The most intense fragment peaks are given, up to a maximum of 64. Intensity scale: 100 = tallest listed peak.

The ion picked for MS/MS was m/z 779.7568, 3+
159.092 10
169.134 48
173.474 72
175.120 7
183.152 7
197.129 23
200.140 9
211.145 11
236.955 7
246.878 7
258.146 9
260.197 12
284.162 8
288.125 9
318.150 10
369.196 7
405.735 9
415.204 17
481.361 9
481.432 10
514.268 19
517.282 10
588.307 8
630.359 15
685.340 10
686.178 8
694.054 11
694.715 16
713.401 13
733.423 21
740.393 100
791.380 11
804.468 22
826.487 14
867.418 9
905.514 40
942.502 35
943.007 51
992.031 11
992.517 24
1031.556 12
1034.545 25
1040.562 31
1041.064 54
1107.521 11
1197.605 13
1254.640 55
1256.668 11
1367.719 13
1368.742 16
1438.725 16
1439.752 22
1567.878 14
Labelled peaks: 159.09 Imm-W; 258.15 b3; 260.20 y2; 284.16 internal PVS; 318.15 internal VSM; 415.20 internal PVSM; 514.27 internal PVSMV; 733.42 y6; 804.47 y7; 905.51 y8; 942.50 y17^2; 943.01 y17^2 isotope; 992.03 y18^2; 1031.56 y19-H2O^2; 1034.55 y9; 1040.56 y19^2; 1041.06 y19^2 isotope; 1197.61 y10; 1254.64 y11; 1367.72 y12
Plausible peptides:
  SGIPVSMVKALGYETASWSLIK 99%
Modified residues: none; Elemental formula: C107H173N25O31S; Calculated monoisotopic mass: 2336.2450 Da; Explained intensity: 45%; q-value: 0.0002; Protein: BPI fold containing family B member 1 (BPIFB1, A0A4X1T1S8); Position in protein: 439-460; Precursor neutral mass: 2336.249 Da

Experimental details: The sample is from Sus scrofa. Protease used: trypsin. The spectra were recorded on Orbitrap Fusion.